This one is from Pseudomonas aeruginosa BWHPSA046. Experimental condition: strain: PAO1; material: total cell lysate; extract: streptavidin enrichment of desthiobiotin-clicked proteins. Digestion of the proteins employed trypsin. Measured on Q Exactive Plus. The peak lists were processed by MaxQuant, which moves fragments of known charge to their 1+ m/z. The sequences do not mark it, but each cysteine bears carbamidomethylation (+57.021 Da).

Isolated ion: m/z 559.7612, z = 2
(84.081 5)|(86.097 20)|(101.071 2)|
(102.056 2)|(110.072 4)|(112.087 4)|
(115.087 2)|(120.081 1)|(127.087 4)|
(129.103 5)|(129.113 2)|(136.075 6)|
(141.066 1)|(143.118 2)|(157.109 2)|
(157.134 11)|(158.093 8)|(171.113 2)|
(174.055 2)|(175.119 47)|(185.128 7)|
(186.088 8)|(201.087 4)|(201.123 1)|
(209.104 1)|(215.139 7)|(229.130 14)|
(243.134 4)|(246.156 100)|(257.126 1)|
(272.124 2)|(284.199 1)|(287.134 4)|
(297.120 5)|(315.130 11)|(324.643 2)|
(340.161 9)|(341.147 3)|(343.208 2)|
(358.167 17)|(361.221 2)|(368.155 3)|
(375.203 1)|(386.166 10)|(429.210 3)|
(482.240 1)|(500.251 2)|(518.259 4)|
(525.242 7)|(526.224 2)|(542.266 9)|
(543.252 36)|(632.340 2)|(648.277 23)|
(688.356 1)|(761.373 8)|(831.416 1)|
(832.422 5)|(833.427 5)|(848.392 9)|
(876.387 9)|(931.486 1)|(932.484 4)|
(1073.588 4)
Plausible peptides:
#1 LEDLPESCR [fairly confident]
Matched intensity: 30%
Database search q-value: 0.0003
Observed mass: 1117.508 Da
Stretches of unproven order: L1-E2, P5-C8
Peak labels:
(84.081 5) <?>|(86.097 20) <immonium L/I>|(101.071 2) <?>|
(102.056 2) <immonium E>|(110.072 4) <?>|(112.087 4) <immonium R-NH3>|
(115.087 2) <?>|(120.081 1) <?>|(127.087 4) <?>|
(129.103 5) <?>|(129.113 2) <immonium R>|(136.075 6) <?>|
(141.066 1) <?>|(143.118 2) <?>|(157.109 2) <y1-H2O+>|
(157.134 11) <?>|(158.093 8) <y1-NH3+>|(171.113 2) <?>|
(174.055 2) <?>|(175.119 47) <y1+>|(185.128 7) <?>|
(186.088 8) <?>|(201.087 4) <?>|(201.123 1) <?>|
(209.104 1) <?>|(215.139 7) <a2+>|(229.130 14) <?>|
(243.134 4) <b2+>|(246.156 100) <?>|(257.126 1) <?>|
(272.124 2) <?>|(284.199 1) <?>|(287.134 4) <?>|
(297.120 5) <?>|(315.130 11) <?>|(324.643 2) <y5++>|
(340.161 9) <?>|(341.147 3) <?>|(343.208 2) <?>|
(358.167 17) <b3+>|(361.221 2) <?>|(368.155 3) <?>|
(375.203 1) <?>|(386.166 10) <?>|(429.210 3) <?>|
(482.240 1) <?>|(500.251 2) <?>|(518.259 4) <?>|
(525.242 7) <?>|(526.224 2) <?>|(542.266 9) <?>|
(543.252 36) <?>|(632.340 2) <?>|(648.277 23) <y5+>|
(688.356 1) <?>|(761.373 8) <?>|(831.416 1) <?>|
(832.422 5) <?>|(833.427 5) <?>|(848.392 9) <?>|
(876.387 9) <y7+>|(931.486 1) <?>|(932.484 4) <?>|
(1073.588 4) <?>